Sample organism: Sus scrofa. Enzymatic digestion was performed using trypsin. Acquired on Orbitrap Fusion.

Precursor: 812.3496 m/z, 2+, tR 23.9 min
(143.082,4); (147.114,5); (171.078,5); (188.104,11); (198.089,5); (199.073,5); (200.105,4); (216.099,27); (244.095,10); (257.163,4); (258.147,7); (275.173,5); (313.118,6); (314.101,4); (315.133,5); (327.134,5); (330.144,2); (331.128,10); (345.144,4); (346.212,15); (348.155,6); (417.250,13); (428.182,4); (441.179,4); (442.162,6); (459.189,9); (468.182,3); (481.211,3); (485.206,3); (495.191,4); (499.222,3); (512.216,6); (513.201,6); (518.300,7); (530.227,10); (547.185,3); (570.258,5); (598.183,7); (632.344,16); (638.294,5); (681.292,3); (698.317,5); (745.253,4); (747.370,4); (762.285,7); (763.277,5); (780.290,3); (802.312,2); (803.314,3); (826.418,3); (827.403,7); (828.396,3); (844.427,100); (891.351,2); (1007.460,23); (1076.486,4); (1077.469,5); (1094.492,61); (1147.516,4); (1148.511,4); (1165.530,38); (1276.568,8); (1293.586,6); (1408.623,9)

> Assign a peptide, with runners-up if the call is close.
NTDQASM[Dioxidation]PDNTAAQK 0.90

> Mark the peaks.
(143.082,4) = internal-AA; (147.114,5) = y1; (171.078,5) = ?; (188.104,11) = a2; (198.089,5) = b2-H2O; (199.073,5) = b2-NH3; (200.105,4) = internal-QA; (216.099,27) = b2; (244.095,10) = internal-DQ; (257.163,4) = y2-H2O; (258.147,7) = y2-NH3; (275.173,5) = y2; (313.118,6) = b3-H2O; (314.101,4) = b3-NH3; (315.133,5) = internal-DQA; (327.134,5) = internal-PDN; (330.144,2) = ?; (331.128,10) = b3; (345.144,4) = internal-TDQ; (346.212,15) = y3; (348.155,6) = ?; (417.250,13) = y4; (428.182,4) = internal-PDNT; (441.179,4) = b4-H2O; (442.162,6) = b4-NH3; (459.189,9) = b4; (468.182,3) = ?; (481.211,3) = ?; (485.206,3) = ?; (495.191,4) = ?; (499.222,3) = internal-PDNTA; (512.216,6) = b5-H2O; (513.201,6) = b5-NH3; (518.300,7) = y5; (530.227,10) = b5; (547.185,3) = ?; (570.258,5) = internal-PDNTAA; (598.183,7) = ?; (632.344,16) = y6; (638.294,5) = y12-H2O²⁺; (681.292,3) = ?; (698.317,5) = ?; (745.253,4) = ?; (747.370,4) = y7; (762.285,7) = b7-H2O; (763.277,5) = ?; (780.290,3) = b7; (802.312,2) = ?; (803.314,3) = ?; (826.418,3) = y8-H2O; (827.403,7) = y8-NH3; (828.396,3) = ?; (844.427,100) = y8; (891.351,2) = ?; (1007.460,23) = y9; (1076.486,4) = y10-H2O; (1077.469,5) = y10-NH3; (1094.492,61) = y10; (1147.516,4) = y11-H2O; (1148.511,4) = y11-NH3; (1165.530,38) = y11; (1276.568,8) = y12-NH3; (1293.586,6) = y12; (1408.623,9) = y13

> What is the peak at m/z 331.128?
That peak, m/z 331.128, is b3: the first 3 residues (NTD), charge 1+.

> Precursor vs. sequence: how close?
Calc. m/z 812.3494, error +0.3 ppm.

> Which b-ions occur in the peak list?
b2, b3, b4, b5 and b7.